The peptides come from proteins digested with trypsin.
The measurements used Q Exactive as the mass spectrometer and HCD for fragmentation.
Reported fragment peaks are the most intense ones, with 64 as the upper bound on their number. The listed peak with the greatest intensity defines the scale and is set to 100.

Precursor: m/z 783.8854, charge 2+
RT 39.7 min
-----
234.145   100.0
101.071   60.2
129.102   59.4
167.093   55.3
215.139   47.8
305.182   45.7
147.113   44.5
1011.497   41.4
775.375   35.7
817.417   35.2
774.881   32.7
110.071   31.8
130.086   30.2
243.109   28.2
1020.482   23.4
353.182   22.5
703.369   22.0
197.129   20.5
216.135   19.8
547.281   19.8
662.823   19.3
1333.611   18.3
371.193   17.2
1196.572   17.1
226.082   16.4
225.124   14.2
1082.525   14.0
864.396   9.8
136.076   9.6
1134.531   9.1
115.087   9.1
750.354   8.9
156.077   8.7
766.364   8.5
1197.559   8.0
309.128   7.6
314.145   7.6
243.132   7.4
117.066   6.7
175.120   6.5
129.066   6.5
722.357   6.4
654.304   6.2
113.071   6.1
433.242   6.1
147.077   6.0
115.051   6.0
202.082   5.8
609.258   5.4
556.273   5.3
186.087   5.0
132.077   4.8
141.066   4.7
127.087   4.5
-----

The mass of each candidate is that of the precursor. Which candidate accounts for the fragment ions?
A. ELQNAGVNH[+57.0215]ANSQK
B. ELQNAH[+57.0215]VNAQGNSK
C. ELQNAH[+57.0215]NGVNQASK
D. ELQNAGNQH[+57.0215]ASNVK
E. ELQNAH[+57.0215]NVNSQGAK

Pick C, ELQNAH[+57.0215]NGVNQASK.

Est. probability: 90%
Annotated peaks: 101.07 immonium Q | 110.07 immonium H | 129.10 y1-H2O | 130.09 y1-NH3 | 147.11 y1 | 186.09 NA internal | 215.14 a2 | 216.14 y2-H2O | 225.12 b2-H2O | 234.15 y2 | 243.11 QN internal | 243.13 b2 | 305.18 y3 | 309.13 H[+57.0215]N internal | 314.15 QNA internal | 353.18 b3-H2O | 371.19 b3 | 433.24 y4 | 547.28 y5 | 556.27 b5 | 654.30 y12-NH3^2 | 662.82 y12^2 | 703.37 y7 | 722.36 a6 | 750.35 b6 | 774.88 precursor-H2O^2 | 775.38 precursor-NH3^2 | 817.42 y8 | 864.40 b7 | 1011.50 y9 | 1020.48 b9 | 1082.53 y10 | 1134.53 b10 | 1196.57 y11 | 1333.61 b12